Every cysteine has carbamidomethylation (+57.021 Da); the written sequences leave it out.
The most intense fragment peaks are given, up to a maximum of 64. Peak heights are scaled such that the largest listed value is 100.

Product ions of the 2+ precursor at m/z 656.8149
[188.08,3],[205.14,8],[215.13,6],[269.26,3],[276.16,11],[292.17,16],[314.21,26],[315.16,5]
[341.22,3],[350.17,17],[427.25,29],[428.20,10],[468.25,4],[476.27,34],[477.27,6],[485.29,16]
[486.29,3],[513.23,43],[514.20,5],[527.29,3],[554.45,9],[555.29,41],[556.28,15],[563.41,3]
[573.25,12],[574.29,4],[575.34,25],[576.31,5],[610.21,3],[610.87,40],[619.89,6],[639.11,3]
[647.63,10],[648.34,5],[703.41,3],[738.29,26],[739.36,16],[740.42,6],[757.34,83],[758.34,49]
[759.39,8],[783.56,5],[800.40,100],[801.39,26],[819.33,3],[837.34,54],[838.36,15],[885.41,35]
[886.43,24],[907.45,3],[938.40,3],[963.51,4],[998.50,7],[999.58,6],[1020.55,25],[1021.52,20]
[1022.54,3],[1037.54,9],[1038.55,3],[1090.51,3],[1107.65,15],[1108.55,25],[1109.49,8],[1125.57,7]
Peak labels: 205.14 [y1 +W] | 276.16 [y2 +A] | 476.27 [y4 +TV] | 575.34 [y5 +V] | 703.41 [y7 +GA] | 800.40 [y8 +P] | 963.51 [y9 +Y] | 350.17 [b3 +SDF] | 513.23 [b4 +Y] | 610.21 [b5 +P] | 738.29 [b7 +GA] | 837.34 [b8 +V] | 938.40 [b9 +T] | 1037.54 [b10 +V] | 1108.55 [b11 +A] | 188.08 [y1-NH3] | 819.33 [b8-H2O] | 1090.51 [b11-H2O] | 485.29 [a4] | 477.27 [y4 isotope] | 514.20 [b4 isotope] | 576.31 [y5 isotope] | 739.36 [b7 isotope] | 801.39 [y8 isotope] | 838.36 [b8 isotope] | 1038.55 [b10 isotope] | 1109.49 [b11 isotope]
Proposed peptide: SDFYPGAVTVAW (99%)
Mods: none
Formula: C63H85N13O18
Theoretical neutral mass: 1311.6136 Da
Precursor mass error: +1.3 ppm
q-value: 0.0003
Precursor neutral mass: 1311.615 Da

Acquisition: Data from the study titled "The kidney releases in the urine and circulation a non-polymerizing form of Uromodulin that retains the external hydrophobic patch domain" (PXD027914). Sample: Homo sapiens. Sample conditions: method: Orbitrap Fusion Lumos, chymotrypsin digest, CID. Digestion enzyme: chymotrypsin. The peptide ions were fragmented by CID. Fragment masses are of low resolution, good to about 0.5 m/z.